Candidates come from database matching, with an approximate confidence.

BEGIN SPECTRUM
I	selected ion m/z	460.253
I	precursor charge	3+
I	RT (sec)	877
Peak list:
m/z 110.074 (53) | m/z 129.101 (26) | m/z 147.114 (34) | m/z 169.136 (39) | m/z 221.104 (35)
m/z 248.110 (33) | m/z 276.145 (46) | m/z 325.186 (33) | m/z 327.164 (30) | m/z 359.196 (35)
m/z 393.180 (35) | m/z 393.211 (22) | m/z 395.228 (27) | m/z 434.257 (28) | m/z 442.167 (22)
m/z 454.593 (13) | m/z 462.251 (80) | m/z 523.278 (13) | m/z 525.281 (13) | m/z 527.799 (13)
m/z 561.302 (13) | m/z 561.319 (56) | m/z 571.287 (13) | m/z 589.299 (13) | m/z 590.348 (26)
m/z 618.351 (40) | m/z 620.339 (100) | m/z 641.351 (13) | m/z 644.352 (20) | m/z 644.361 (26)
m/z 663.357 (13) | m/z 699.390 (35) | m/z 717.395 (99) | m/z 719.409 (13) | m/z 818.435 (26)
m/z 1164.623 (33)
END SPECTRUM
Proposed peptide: PVQHVTPPQTFK (very high, 99%)
Modified residues: none | Molecular formula: C64H99N17O17 | Intensity explained: 65% | Bond coverage: 9 of 11 | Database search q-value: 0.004 | Observed mass: 1377.737 Da | Residues the ladder does not order: V2-Q3, T10-F11
Explained peaks:
immonium H	110.074
y1-H2O	129.101
y1	147.114
a2	169.136
b3	325.186
internal-PQT	327.164
y6++	359.196
y3	395.228
b4	462.251
y4	523.278
b5	561.319
internal-PPQTF	571.287
y5	620.339
y11++	641.351
b6-H2O	644.352
y6-H2O	699.390
y6	717.395
y7	818.435
y10-H2O	1164.623

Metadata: Experimental condition: organism: Mycobacterium bovis BCG; medium: Sauton medium; extract: SDS-PAGE gel band, in-gel trypsin digest. The protein sample was treated with trypsin for digestion. The instrument in this experiment was TripleTOF 5600.